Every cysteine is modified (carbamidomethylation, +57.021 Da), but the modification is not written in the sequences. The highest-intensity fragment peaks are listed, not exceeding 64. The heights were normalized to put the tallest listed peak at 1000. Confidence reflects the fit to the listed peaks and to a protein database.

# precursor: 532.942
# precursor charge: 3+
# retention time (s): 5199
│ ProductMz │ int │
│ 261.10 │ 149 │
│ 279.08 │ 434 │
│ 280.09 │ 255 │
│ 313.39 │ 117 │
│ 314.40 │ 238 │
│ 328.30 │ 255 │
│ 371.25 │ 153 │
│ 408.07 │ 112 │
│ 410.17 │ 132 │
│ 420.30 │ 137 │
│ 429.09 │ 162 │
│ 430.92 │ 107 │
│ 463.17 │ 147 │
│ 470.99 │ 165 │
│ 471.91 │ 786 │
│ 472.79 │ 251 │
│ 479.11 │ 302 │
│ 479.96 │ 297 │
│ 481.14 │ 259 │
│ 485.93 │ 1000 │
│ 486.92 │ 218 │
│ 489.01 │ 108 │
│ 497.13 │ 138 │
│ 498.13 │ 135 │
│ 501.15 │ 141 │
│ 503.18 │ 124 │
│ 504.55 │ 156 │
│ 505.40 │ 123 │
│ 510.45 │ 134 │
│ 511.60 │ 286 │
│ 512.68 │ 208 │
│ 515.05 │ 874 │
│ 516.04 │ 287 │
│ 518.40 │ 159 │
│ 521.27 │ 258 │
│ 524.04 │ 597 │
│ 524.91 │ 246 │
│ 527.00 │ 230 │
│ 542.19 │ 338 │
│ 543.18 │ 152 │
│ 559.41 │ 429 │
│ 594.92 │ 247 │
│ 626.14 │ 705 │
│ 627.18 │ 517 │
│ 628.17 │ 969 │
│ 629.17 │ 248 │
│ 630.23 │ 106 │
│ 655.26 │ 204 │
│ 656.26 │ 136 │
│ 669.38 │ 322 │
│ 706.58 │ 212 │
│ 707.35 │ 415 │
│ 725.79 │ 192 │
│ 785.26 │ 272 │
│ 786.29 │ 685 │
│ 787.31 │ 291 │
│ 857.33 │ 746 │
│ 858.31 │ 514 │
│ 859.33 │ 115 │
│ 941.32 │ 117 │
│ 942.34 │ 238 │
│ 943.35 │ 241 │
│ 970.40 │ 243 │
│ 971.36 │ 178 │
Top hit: IAATNAISDIFAM(+15.99)GGK at M+1
Estimated confidence: probable, 90%
Runners-up: none
Calculated monoisotopic mass: 1594.8025 Da
Cleavages seen: 8 of 15
Peak labels: 261.10 y3 | 408.07 y4 | 429.09 b9(2+) | 470.99 b5 or y9(2+) | 479.11 y5 | 485.93 b10(2+) | 542.19 b6 | 543.18 b6 13C | 559.41 b11(2+) | 594.92 b12(2+) | 626.14 y6 | 655.26 b7 | 706.58 y14(2+) | 857.33 b9 | 858.31 b9 13C | 941.32 y9 | 970.40 b10 | 971.36 b10 13C

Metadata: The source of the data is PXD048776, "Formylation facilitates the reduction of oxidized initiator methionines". The sample originates from Escherichia coli. Conditions of this sample: method: C18 nanoLC, Orbitrap Fusion Lumos, positive mode, DDA CID. Proteins were digested with trypsin. Spectra were acquired by CID fragmentation. MS2 resolution: low (0.5 m/z tolerance).